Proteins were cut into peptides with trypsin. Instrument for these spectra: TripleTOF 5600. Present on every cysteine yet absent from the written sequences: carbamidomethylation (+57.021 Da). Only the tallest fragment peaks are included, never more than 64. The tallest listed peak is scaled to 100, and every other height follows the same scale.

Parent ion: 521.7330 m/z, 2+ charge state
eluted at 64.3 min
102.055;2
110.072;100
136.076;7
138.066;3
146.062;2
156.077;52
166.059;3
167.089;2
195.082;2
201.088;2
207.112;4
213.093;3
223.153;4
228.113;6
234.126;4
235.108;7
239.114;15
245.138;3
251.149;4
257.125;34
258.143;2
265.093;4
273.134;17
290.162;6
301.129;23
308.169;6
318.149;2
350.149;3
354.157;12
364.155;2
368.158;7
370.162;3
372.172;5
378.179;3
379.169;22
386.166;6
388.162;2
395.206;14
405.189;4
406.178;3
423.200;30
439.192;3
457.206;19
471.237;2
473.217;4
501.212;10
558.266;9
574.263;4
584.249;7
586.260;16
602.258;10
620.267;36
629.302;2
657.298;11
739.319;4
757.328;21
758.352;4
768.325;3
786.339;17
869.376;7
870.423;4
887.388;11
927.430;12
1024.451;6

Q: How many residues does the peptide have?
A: Number of residues: 9.

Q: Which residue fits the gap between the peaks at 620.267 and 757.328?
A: The match is histidine (H): gap 137.061, residue mass 137.059.

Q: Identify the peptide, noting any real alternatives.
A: DGLHYAETH
Assignment confidence: secure

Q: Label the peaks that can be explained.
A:
102.055  immonium E
110.072  immonium H
136.076  immonium Y
138.066  y1-H2O
156.077  y1
201.088  AE internal
207.112  YA-CO internal
223.153  LH-CO internal
235.108  YA internal
239.114  y2-H2O
251.149  LH internal
257.125  y2
258.143  a3
273.134  HY-CO internal
301.129  HY internal
308.169  GLH internal
368.158  y3-H2O
370.162  y6-H2O^2+
379.169  y6^2+
386.166  y3
395.206  a4
405.189  b4-H2O
423.200  b4
439.192  y4-H2O
457.206  y4
471.237  GLHY internal
501.212  HYAE internal
558.266  a5
586.260  b5
602.258  y5-H2O
620.267  y5
629.302  a6
657.298  b6
739.319  y6-H2O
757.328  y6
768.325  b7-H2O
786.339  b7
869.376  b8-H2O
887.388  b8
927.430  y8

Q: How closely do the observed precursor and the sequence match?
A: Referenced to the computed m/z of 521.7331, the error is -0.1 ppm.